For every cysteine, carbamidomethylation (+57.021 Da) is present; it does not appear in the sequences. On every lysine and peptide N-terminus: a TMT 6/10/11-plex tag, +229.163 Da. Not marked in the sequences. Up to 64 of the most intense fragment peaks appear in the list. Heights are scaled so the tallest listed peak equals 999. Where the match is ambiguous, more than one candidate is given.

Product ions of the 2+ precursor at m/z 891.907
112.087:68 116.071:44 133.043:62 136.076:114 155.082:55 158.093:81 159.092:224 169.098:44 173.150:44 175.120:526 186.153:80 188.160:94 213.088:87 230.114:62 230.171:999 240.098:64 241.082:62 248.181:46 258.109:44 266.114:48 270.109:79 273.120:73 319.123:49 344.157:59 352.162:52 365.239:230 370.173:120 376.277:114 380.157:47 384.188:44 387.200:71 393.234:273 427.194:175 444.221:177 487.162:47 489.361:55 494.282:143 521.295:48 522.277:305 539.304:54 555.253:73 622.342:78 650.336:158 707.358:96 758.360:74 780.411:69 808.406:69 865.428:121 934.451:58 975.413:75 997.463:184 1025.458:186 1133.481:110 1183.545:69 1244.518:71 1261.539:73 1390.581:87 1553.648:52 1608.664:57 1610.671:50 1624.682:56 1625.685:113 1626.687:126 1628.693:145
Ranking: {"YEQGTGCWQGPN[Deamidated]R": 0.99}
Formula: C73[13C]4H112N21[15N]O25S
Calculated monoisotopic mass: 1781.7994 Da
Matched intensity: 77%
Bond coverage: 10 of 12
Protein's organism: Mus musculus
Order not shown by the fragments: W8-Q9, P11-N12
Fragment assignments: y1 = 175.120, y3 = 387.200, y4 = 444.221, y6 = 758.360, y8 = 975.413, y10 = 1133.481, y11 = 1261.539, y12 = 1390.581, b1 = 393.234, b2 = 522.277, b3 = 650.336, b4 = 707.358, b5 = 808.406, b6 = 865.428, b7 = 1025.458, y1-NH3 = 158.093, y2-NH3 = 273.120, y3-NH3 = 370.173, y4-NH3 = 427.194, y5-NH3 = 555.253, y11-NH3 = 1244.518, a1 = 365.239, a2 = 494.282, a3 = 622.342, a5 = 780.411, a7 = 997.463, GP internal = 155.082, PN[Deamidated] internal = 213.088, EQ-CO internal = 230.114, EQ-H2O internal = 240.098, EQ internal = 258.109, GPN[Deamidated] internal = 270.109, QGTG internal = 344.157, immonium R-NH3 = 112.087, immonium C(cam) = 133.043, immonium Y = 136.076, immonium W = 159.092, whole tag = 230.171

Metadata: organism=Mus musculus. Conditions of this sample: strain: C57BL/6J; material: pancreatic islets.